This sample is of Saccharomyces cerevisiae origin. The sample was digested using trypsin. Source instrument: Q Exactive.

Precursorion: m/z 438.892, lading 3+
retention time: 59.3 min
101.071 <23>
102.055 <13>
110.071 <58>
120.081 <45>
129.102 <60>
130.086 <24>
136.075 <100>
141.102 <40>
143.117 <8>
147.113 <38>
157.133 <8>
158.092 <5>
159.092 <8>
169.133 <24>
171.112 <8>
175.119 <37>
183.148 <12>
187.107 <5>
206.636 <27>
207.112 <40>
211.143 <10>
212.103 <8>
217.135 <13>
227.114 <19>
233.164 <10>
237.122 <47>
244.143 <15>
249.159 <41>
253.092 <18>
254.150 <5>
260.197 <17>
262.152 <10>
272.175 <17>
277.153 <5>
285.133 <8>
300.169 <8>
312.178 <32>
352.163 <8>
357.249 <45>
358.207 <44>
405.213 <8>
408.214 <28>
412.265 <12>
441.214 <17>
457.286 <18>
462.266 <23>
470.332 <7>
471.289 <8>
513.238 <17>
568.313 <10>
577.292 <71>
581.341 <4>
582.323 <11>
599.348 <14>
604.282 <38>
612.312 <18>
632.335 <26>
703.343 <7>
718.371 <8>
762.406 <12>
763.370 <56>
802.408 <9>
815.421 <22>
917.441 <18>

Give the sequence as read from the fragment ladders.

The precursor, m/z 438.892 with charge state 3+, has neutral mass 1313.654 Da.

y series, C-terminal end first, starting from the mass of water plus a proton (19.018):
y1 175.119: +156.101 = R
y2 312.178: +137.059 = H
y3 441.214: +129.036 = E
y4 604.282: +163.068 = Y
y5 703.343: +99.061 = V
y6 802.408: +99.065 = V
y7 917.441: +115.033 = D
The last y ion falls 397.22 short of MH+, which corresponds to an unresolved gap

From a start of one proton (1.007), the b ions read from the N-terminal end:
b ion 513.238: +512.231 = an unresolved gap
b ion 612.312: +99.074 = V

Result: [397.22]DVVYEHR, incomplete where a mass is shown.

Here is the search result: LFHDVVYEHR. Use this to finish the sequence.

Gap 397.22 -> LFH (397.211)
The whole peptide comes to 1313.652 Da, against 1313.654 measured.

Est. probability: 0.99
Matched peaks: 102.06 -> Imm-E, 110.07 -> Imm-H, 120.08 -> Imm-F, 136.08 -> Imm-Y, 158.09 -> y1-NH3, 175.12 -> y1, 212.10 -> y3-H2O++, 233.16 -> a2, 312.18 -> y2, 441.21 -> y3, 513.24 -> b4, 604.28 -> y4, 612.31 -> b5, 703.34 -> y5, 802.41 -> y6, 917.44 -> y7